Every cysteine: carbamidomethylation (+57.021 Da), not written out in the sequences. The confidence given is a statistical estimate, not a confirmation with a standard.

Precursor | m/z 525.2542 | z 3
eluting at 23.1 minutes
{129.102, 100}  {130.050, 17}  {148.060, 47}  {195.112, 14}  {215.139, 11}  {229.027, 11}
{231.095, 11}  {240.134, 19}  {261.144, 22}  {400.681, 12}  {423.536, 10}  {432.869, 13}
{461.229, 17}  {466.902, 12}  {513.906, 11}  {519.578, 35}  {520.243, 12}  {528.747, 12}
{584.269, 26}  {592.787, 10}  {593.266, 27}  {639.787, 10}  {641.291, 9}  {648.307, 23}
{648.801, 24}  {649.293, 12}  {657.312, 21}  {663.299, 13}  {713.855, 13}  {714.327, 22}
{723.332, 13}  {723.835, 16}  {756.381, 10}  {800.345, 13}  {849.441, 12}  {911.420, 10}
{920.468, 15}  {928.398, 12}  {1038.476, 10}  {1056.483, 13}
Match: KEEFEHQQKELE
Probability correct: 99%
Chemical formula: C68H104N18O25 | Mass error: -0.8 ppm | Bonds covered: 7 of 11 | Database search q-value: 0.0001 | Protein's organism: Homo sapiens | Neutral mass: 1572.741 Da | Stretches of unproven order: E2-E5
Identified fragments: {"148.06": "y1", "519.58": "prec-17^3", "584.27": "b9-17^2", "648.80": "b10-17^2", "648.31": "b10-18^2", "261.14": "y2", "714.33": "y11-18^2", "657.31": "b10^2", "240.13": "b2-18", "130.05": "y1-18", "723.84": "y11^2 13C", "1056.48": "b8", "663.30": "b5", "800.35": "b6", "723.33": "y11^2", "713.86": "b11^2", "400.68": "b6^2", "528.75": "b8^2", "592.79": "b9^2", "756.38": "y6-18", "1038.48": "b8-18"}

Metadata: The sample was taken from Homo sapiens. Sample details: material: frontal cortex; clinical group: Alzheimer's disease. Enzymatic digestion was performed using Lys-N. Instrument = Orbitrap Eclipse; fragmentation = HCD.